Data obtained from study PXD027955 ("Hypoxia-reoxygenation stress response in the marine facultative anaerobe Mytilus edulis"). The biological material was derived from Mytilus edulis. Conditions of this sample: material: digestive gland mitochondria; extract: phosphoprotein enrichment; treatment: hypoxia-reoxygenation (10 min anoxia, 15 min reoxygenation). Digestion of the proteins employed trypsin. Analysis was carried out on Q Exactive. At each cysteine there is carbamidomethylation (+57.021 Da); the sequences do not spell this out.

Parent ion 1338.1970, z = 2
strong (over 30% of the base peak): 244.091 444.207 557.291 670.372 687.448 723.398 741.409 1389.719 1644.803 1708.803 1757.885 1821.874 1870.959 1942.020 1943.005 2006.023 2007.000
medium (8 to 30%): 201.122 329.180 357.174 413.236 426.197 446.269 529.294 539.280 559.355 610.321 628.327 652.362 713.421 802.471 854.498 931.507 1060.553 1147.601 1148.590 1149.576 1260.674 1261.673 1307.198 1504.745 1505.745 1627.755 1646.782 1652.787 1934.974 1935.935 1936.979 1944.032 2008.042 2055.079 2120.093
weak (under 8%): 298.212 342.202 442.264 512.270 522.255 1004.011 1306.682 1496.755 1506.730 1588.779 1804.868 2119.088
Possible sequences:
1. SLQDIIAILGM(+15.99)DELSEEDKLTVAR	very strong
Formula: C114H195N29O42S; Monoisotopic mass: 2674.3735 Da; Precursor error: +2.2 ppm; Intensity explained: 73%; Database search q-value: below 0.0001; Order not fixed by the main ion series: S1-L2, G10-M11, T21-R24
Interpreted peaks: 201.122 -> b2, 244.091 -> QD internal, 298.212 -> IIA internal, 329.180 -> b3, 342.202 -> DII internal, 357.174 -> LQD internal, 413.236 -> DIIA internal, 426.197 -> b4-H2O, 444.207 -> b4, 446.269 -> y4, 529.294 -> a5, 539.280 -> b5-H2O, 557.291 -> b5, 559.355 -> y5, 652.362 -> b6-H2O, 670.372 -> b6, 687.448 -> y6, 713.421 -> a7, 723.398 -> b7-H2O, 741.409 -> b7, 802.471 -> y7, 854.498 -> b8, 931.507 -> y8, 1060.553 -> y9, 1147.601 -> y10, 1260.674 -> y11, 1261.673 -> y11 13C, 1389.719 -> y12, 1504.745 -> y13, 1505.745 -> y13 13C, 1644.803 -> y15-CH4SO, 1708.803 -> y15, 1757.885 -> y16-CH4SO, 1804.868 -> y16-NH3, 1821.874 -> y16, 1870.959 -> y17-CH4SO, 1934.974 -> y17, 2006.023 -> y18, 2055.079 -> y19-CH4SO, 2119.088 -> y19